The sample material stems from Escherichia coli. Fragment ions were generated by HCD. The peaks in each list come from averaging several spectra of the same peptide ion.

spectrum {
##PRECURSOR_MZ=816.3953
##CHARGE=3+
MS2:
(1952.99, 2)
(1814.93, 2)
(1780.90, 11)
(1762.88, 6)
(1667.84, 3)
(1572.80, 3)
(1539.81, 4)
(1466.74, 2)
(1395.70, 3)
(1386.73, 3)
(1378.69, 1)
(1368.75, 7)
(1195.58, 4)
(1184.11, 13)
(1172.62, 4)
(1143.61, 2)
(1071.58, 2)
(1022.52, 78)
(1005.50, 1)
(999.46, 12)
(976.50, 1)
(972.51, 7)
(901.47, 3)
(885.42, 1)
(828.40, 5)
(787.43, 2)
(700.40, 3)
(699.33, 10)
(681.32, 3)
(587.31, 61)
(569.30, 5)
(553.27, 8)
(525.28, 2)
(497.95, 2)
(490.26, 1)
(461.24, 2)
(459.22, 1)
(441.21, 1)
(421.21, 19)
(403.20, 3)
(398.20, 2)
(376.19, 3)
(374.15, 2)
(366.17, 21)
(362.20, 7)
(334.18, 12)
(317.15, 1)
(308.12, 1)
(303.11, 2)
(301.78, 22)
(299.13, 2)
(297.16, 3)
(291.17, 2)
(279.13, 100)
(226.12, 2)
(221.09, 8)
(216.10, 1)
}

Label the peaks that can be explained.
291.17 = y3 +GSK; 362.20 = y4 +A; 490.26 = y5 +Q; 587.31 = y6 +P; 700.40 = y7 +I; 787.43 = y8 +S; 901.47 = y9 +N; 972.51 = y10 +A; 1071.58 = y11 +V; 216.10 = b2 +SQ; 317.15 = b3 +T; 553.27 = b5 +VH; 828.40 = b7 +FQ; 885.42 = b8 +G; 999.46 = b9 +N; 1195.58 = b11 +PV; 569.30 = y6-H2O; 299.13 = b3-H2O; 398.20 = b4-H2O; 1762.88 = b17-H3PO4; 525.28 = a5; 297.16 = PQA internal; 441.21 = PQAGS internal

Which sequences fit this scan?
SQTVHFQGNPVT[Phospho]VANSIPQAGSK (confidence 99%)

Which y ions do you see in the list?
y3, y4, y5, y6, y7, y8, y9, y10 and y11.